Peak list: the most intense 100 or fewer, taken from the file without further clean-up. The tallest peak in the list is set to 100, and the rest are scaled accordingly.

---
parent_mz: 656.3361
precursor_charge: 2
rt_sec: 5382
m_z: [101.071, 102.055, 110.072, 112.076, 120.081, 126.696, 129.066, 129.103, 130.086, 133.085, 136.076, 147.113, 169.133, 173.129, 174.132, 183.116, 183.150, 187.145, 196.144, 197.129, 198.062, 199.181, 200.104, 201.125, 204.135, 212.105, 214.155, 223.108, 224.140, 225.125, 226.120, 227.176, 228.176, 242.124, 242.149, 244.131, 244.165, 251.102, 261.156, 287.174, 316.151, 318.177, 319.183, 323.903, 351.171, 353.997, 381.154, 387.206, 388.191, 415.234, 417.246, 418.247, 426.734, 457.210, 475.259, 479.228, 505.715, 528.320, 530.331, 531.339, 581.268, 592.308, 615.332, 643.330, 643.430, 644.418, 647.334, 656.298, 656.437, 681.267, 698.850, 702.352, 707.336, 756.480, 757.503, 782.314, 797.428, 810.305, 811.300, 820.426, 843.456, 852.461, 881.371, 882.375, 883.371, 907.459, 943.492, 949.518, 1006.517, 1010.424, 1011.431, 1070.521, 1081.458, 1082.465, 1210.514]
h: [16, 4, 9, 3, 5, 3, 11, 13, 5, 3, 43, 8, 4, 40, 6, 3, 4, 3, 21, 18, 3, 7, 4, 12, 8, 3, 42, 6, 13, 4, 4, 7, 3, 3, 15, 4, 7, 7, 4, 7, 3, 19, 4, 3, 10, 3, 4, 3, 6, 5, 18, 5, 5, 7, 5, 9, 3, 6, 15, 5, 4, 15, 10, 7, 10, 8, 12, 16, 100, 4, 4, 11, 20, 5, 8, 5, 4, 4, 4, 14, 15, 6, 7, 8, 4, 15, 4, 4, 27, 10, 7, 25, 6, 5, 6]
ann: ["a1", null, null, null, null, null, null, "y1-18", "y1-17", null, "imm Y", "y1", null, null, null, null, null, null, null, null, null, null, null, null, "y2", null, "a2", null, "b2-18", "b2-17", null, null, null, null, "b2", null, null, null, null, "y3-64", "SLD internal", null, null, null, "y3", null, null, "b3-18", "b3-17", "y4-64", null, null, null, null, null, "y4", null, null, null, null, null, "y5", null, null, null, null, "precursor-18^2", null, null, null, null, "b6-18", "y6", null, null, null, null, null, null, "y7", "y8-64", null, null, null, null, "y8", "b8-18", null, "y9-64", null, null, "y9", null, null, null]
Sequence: QIYSLDLQM[Oxidation]GK
Certainty: confident, 99%
Mods: oxidation on M9; Calculated mass: 1310.6540 Da; Mass error: +2.7 ppm; Matched intensity: 40%; Bonds covered: 9 of 10; Taxon: Saccharomyces cerevisiae; Observed mass: 1310.658 Da

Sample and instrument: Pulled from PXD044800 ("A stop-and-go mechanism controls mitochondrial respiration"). Organism: Saccharomyces cerevisiae. Experimental condition: material: mitochondria. enzyme=trypsin. Spectra were acquired on Orbitrap Exploris 480.